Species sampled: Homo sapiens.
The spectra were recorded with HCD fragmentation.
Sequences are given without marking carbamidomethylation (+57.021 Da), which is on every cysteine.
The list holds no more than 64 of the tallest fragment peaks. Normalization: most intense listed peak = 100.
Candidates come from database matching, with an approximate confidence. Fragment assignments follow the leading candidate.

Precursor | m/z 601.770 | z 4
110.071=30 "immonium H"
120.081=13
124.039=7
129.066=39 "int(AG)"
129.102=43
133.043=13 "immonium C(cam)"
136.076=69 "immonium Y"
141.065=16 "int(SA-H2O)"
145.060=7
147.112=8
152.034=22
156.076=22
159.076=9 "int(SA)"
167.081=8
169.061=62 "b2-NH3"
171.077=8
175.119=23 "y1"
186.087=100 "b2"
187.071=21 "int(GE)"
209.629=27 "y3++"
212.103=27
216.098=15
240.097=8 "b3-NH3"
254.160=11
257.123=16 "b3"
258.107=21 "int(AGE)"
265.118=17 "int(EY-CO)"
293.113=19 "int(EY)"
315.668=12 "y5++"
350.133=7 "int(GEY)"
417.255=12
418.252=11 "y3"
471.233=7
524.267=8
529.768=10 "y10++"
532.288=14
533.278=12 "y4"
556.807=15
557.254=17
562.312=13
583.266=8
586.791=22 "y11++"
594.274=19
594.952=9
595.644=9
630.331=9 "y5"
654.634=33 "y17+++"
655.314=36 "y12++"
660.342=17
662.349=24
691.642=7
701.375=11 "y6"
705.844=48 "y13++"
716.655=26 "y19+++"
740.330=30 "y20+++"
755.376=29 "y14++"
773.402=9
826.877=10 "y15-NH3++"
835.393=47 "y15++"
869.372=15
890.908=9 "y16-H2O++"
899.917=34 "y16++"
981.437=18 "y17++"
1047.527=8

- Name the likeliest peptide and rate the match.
    GQAGEYECVTHNGVNSAPDSRR - 0.90